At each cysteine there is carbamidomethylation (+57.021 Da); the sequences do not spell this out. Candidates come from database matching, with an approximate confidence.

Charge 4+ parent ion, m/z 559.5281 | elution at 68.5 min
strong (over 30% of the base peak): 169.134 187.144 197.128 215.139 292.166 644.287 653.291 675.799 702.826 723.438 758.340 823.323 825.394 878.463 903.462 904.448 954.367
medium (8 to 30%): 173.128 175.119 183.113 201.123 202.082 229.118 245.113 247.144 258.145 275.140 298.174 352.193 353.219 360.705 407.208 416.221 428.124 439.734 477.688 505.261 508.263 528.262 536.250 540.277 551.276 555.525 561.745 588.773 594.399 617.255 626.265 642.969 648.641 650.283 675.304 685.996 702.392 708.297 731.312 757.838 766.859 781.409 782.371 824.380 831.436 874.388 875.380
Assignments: {"y4+": 505.261, "y6+ +YL": 781.409, "y7+ +P": 878.463, "y7++": 439.734, "y8++ +H": 508.263, "b2+ +YK": 292.166, "b6++": 352.193, "b7+ +Q": 831.436, "b7++": 416.221, "y2-H2O+": 258.145, "y10-NH3++": 644.287, "b2-NH3+": 275.140, "PVT internal": 298.174, "PVTNQ internal": 540.277}
ID: YKPVTNQVECHPYLTQEK with an M+1 precursor (prob. 0.90)
PTMs: only the fixed ones | Formula: C99H152N26O31S | Monoisotopic mass: 2233.0838 Da | Observed mass: 2234.083 Da (M+1 peak) | Order not fixed by the main ion series: Y1-K2, P3-N6, V8-C10, Y13-L14, T15-K18

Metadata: The analysed material came from Homo sapiens. The sample: material: glioblastoma cell line cells. Precursors were fragmented using HCD.